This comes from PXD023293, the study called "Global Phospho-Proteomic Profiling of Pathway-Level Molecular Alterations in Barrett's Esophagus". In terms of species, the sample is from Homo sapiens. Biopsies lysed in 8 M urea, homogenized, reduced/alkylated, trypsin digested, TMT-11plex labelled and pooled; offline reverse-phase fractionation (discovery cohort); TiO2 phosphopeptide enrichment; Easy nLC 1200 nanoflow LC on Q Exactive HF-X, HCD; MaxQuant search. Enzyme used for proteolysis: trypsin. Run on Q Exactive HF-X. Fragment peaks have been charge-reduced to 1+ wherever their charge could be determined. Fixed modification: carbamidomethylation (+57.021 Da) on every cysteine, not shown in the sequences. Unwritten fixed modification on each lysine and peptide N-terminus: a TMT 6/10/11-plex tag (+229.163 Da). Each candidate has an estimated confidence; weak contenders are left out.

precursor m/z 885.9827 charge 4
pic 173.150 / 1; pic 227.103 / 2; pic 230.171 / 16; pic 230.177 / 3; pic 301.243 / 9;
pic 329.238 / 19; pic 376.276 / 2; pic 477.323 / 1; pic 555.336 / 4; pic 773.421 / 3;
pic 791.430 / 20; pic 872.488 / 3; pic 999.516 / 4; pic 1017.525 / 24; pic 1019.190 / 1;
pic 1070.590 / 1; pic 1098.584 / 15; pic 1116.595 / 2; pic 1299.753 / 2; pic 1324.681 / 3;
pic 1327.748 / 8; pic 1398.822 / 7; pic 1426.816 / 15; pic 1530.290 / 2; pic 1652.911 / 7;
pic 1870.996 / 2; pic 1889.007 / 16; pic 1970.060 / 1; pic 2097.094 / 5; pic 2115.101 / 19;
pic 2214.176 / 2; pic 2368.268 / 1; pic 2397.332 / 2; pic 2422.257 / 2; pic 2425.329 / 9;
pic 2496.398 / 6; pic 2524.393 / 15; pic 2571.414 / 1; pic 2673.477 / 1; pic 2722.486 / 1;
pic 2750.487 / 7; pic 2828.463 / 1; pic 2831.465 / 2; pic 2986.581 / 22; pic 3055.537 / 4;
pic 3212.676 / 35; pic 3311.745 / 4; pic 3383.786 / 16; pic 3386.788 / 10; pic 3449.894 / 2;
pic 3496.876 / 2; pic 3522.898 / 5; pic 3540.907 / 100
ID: VPEPGCTKVPEPGCTKVPEPGCTK (good)
Calculated monoisotopic mass: 3539.8962 Da; Matched intensity: 87%; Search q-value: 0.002; Protein: Small proline-rich protein 3 (SPRR3, Q9UBC9); Organism: Homo sapiens; Precursor neutral mass: 3539.902 Da; Residues whose order the peaks leave open: P2-E3, P4-T7, P10-E11, P12-K16, P18-E19, P20-C22
Fragment ions:
- precursor, 3540.907
- y23, 3212.676
- y7, 1017.525
- y21, 2986.581
- y5, 791.430
- b1, 329.238
- y15, 2115.101
- y13, 1889.007
- intact tag, 230.171
- b17, 2524.393
- y8-H2O, 1098.584
- b9, 1426.816
- a1, 301.243
- b16, 2425.329
- b8, 1327.748
- a9, 1398.822
- b19, 2750.487
- b11, 1652.911
- a17, 2496.398
- y15-H2O, 2097.094
- b3, 555.336
- y7-H2O, 999.516
- internal PGCTKV, 872.488
- y5-H2O, 773.421
- y13-H2O, 1870.996
- y1, 376.276
- y8, 1116.595
- internal PE, 227.103
- a8, 1299.753
- y16, 2214.176
- a16, 2397.332
- y2, 477.323
- a19, 2722.486
- y17, 2571.414